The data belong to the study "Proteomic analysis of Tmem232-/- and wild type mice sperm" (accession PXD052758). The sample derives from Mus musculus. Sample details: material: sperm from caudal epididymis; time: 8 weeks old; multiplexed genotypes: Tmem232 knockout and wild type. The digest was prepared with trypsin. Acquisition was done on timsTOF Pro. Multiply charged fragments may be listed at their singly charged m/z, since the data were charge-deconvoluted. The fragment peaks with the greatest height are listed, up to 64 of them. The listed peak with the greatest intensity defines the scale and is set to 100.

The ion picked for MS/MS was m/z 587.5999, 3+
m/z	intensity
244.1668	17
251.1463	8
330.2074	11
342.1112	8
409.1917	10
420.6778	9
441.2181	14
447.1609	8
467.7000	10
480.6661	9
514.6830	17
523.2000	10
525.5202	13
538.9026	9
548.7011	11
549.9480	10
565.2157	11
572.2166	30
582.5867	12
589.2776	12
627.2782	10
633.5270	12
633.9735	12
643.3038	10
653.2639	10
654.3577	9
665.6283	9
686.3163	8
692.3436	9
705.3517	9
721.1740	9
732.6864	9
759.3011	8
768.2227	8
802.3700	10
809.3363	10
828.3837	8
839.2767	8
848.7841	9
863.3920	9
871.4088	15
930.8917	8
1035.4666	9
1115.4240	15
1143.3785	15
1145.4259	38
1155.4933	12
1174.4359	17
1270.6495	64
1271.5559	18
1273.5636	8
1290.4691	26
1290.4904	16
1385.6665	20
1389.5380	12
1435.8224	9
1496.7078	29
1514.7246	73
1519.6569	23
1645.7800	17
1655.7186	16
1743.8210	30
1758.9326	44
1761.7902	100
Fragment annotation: y2+ +PK at 244.1668, y10+ at 1270.6495, y11+ +D at 1385.6665, y12+ +E at 1514.7246, y13+ +M at 1645.7800, b8++ at 514.6830, b9+ +D at 1143.3785, b10+ +F at 1290.4691, b11+ +V at 1389.5380, y12-H2O+ at 1496.7078, int. DHR at 409.1917
Match: DMEDHRDEDFVKPK - confident
Molecular formula: C74H113N21O27S
Theoretical neutral mass: 1759.7835 Da
Error: -3.2 ppm
Bonds covered: 9 of 13
Precursor neutral mass: 1759.778 Da
Peptide ends: one end was not made by the enzyme
Stretches of unproven order: H5-E8, P13-K14